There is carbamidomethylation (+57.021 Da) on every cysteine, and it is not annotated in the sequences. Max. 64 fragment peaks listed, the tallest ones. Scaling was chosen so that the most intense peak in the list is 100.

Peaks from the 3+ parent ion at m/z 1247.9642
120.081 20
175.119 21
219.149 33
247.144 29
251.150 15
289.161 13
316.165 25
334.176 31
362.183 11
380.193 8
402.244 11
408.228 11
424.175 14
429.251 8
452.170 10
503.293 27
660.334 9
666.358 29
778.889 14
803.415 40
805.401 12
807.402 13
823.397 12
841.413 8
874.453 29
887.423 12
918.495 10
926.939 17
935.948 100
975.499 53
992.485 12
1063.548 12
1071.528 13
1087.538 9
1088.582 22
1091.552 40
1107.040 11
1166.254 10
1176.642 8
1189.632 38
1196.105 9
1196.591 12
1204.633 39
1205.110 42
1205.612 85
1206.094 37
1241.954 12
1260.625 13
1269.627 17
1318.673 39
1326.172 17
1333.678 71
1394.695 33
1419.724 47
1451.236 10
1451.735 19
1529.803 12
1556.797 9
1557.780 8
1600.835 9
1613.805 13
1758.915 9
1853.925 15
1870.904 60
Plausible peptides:
1) VFSLSGSYIHLEPVAGTLPCGHTETITAHYTLNR, 0.99
Modifications: only the fixed ones | Chemical formula: C167H257N45O51S | Precursor error: +2.3 ppm | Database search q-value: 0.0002 | Protein match: Pregnancy zone protein (PZP, P20742) | Protein's organism: Homo sapiens | Stretches of unproven order: V1-F2, L4-Y8, P13-V14, G16-T17
Peak assignments:
120.081  immonium F
175.119  y1
219.149  a2
247.144  b2
251.150  IH internal
289.161  y2
316.165  b3-H2O
334.176  b3
362.183  HLE-H2O internal
380.193  HLE internal
402.244  y3
429.251  b4-H2O
452.170  PCGH internal
503.293  y4
660.334  b7-H2O
666.358  y5
778.889  y13^2
803.415  y6
807.402  y14^2
823.397  b8-H2O
841.413  b8
874.453  y7
887.423  y15^2
926.939  y16-H2O^2
935.948  y16^2
975.499  y8
992.485  y17^2
1071.528  y19^2
1088.582  y9
1091.552  b10
1107.040  y20^2
1176.642  a11
1189.632  y10
1196.105  y22-H2O^2
1196.591  y22-NH3^2
1204.633  b11
1205.110  y22^2
1205.612  y22^2 iso1
1241.954  precursor-H2O^3
1260.625  y23-H2O^2
1269.627  y23^2
1318.673  y11
1326.172  y24^2
1333.678  b12
1394.695  y25^2
1419.724  y12
1451.236  y26^2
1451.735  y26^2 iso1
1529.803  b14
1556.797  y13
1600.835  b15
1613.805  y14
1758.915  b17
1870.904  y16

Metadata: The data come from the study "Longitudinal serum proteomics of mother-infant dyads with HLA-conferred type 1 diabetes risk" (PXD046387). The sample under study is from Homo sapiens. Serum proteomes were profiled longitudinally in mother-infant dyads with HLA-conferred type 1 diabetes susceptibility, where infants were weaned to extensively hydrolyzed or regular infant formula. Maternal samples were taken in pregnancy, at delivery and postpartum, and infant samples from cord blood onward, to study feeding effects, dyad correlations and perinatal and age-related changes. Sample details: material: serum; clinical group: HLA-conferred type 1 diabetes risk; time: time of delivery. Digestion was done with trypsin. Setup: Q Exactive HF, HCD.